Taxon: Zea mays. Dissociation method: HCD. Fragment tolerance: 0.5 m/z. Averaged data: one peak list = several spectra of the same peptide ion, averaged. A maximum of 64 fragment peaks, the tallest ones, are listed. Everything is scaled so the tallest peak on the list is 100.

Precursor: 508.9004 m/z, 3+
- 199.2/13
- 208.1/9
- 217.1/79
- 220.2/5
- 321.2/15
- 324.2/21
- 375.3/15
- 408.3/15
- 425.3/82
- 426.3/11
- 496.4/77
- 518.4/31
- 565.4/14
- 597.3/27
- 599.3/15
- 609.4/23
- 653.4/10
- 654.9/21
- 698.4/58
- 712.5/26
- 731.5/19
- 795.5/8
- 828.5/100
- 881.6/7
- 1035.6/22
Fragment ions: 199.2 b2-18, 217.1 b2, 321.2 y2-17, 375.3 a3, 408.3 y3-17, 425.3 y3, 426.3 y3 13C, 496.4 y4, 518.4 y9^2, 565.4 y5-18, 599.3 a5, 609.4 b5-18, 654.9 y11^2, 698.4 b6, 712.5 y12^2, 795.5 b7, 881.6 y8-17, 1035.6 y9
ID: TDWSHAPFSASYR (very high, 99%)
Elemental formula: C69H93N19O21; Calculated mass: 1523.6793 Da; Cleavages seen: 7 of 12; Stretches of unproven order: W3-S4, H5-A6, F8-S9, S11-R13